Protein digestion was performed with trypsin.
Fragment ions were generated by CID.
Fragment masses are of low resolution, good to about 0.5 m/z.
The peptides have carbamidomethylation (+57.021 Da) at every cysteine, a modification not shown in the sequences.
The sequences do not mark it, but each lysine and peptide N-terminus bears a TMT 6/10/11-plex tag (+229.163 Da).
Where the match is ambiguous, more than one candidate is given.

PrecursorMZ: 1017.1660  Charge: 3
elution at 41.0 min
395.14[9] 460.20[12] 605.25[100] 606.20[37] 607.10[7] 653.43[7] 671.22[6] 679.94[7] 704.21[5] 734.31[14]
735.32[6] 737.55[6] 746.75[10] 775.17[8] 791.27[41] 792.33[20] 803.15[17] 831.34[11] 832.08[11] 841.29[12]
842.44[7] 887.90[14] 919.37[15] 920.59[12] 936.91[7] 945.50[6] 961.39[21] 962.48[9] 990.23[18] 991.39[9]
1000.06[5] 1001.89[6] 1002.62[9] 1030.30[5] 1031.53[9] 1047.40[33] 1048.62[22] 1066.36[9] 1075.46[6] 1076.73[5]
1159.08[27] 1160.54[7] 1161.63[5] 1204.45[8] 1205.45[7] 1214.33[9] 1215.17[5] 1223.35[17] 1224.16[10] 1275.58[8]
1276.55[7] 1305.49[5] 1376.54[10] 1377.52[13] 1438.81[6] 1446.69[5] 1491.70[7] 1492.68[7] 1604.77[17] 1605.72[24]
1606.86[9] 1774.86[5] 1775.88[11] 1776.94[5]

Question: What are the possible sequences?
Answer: TEPM[Oxidation]AWNETADLGLDIGAQGEPLGYR (0.99)

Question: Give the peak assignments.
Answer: 395.14 (y(3)), 460.20 (b(2)), 605.25 (y(5)), 606.20 (y(5) isotope), 704.21 (b(4)), 734.31 (y(6)), 735.32 (y(6) isotope), 775.17 (b(5)), 791.27 (y(7)), 792.33 (y(7) isotope), 831.34 (b(13)^2), 887.90 (b(14)^2), 919.37 (y(8)), 945.50 (b(15)^2), 961.39 (b(6)), 962.48 (b(6) isotope), 1001.89 (b(16)^2), 1047.40 (y(10)), 1066.36 (b(18)^2), 1075.46 (b(7)), 1160.54 (y(11)), 1161.63 (y(11) isotope), 1204.45 (b(8)), 1205.45 (b(8) isotope), 1223.35 (b(21)^2), 1275.58 (y(12)), 1276.55 (y(12) isotope), 1305.49 (b(9)), 1376.54 (b(10)), 1491.70 (b(11)), 1492.68 (b(11) isotope), 1604.77 (b(12)), 1774.86 (b(14))

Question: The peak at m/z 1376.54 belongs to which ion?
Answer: At m/z 1376.54: b(10), corresponding to the first 10 residues (TEPMAWNETA), charge 1+.

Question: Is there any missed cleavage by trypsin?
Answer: None were missed.